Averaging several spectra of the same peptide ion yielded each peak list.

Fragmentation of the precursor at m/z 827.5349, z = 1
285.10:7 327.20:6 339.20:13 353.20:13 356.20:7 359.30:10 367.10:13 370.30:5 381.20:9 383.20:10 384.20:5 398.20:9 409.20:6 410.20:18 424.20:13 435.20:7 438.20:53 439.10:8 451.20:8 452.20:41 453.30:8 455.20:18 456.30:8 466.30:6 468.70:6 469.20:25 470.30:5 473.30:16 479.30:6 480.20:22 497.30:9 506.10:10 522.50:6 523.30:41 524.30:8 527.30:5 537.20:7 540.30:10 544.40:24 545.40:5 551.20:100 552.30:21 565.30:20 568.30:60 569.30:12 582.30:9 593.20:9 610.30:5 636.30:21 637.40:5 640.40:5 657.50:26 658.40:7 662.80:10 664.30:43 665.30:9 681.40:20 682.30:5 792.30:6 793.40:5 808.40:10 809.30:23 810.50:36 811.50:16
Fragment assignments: y3 (359.30), y4 (473.30), y5 (544.40), y6 (657.50), b5 (469.20), b6 (568.30), b7 (681.40), b5-H2O (451.20), b5-NH3 (452.20), a6 (540.30), precursor-NH3 (810.50), b5-NH3 iso1 (453.30), b5 iso1 (470.30), y5 iso1 (545.40), b6 iso1 (569.30), y6 iso1 (658.40), b7 iso1 (682.30)
Likeliest peptide: VAIANVLK
P(correct): 0.99
Also possible: nothing close
Mods: none | Calculated mass: 826.5276 Da | Intensity explained: 32% | Bond coverage: 6 of 7 | Protein's organism: Escherichia coli

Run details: The specimen is from Escherichia coli. Ion dissociation was performed by CID. MS2 resolution: low (0.5 m/z tolerance).